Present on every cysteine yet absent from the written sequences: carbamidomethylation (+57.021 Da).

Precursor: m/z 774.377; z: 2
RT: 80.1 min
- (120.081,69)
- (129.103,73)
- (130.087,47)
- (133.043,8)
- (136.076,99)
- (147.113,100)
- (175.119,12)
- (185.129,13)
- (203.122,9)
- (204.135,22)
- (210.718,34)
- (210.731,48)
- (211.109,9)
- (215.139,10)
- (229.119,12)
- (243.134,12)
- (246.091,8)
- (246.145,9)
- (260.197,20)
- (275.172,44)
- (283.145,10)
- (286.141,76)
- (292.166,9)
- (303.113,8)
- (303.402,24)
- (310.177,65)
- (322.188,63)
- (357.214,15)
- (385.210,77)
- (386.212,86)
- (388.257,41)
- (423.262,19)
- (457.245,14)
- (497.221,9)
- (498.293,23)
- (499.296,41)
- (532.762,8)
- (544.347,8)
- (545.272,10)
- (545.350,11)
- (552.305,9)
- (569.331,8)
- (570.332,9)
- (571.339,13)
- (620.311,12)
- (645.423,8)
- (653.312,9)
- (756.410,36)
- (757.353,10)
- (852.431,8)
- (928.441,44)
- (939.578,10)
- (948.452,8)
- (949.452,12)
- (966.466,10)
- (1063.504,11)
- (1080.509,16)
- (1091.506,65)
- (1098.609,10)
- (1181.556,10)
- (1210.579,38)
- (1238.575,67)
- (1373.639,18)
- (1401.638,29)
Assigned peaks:
147.11  y1 +K
310.18  y2 +Y
457.25  y3 +F
620.31  y4 +Y
653.31  y10(2+)
243.13  b2 +LE
385.21  b4 +AA
928.44  b8
1091.51  b9 +Y
1238.58  b10 +F
1401.64  b11 +Y
129.10  y1-H2O
130.09  y1-NH3
292.17  y2-H2O
215.14  a2
357.21  a4
1063.50  a9
1210.58  a10
1373.64  a11
120.08  Imm-F
136.08  Imm-Y
Proposed peptide: LEAAREEEYFYK, very strong
Calculated monoisotopic mass: 1546.7304 Da
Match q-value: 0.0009
Stretches of unproven order: L1-E2, R5-E8

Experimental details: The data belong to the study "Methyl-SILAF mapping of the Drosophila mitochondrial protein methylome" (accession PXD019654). Species sampled: Drosophila melanogaster. Cleavage enzyme: trypsin. These are HCD spectra.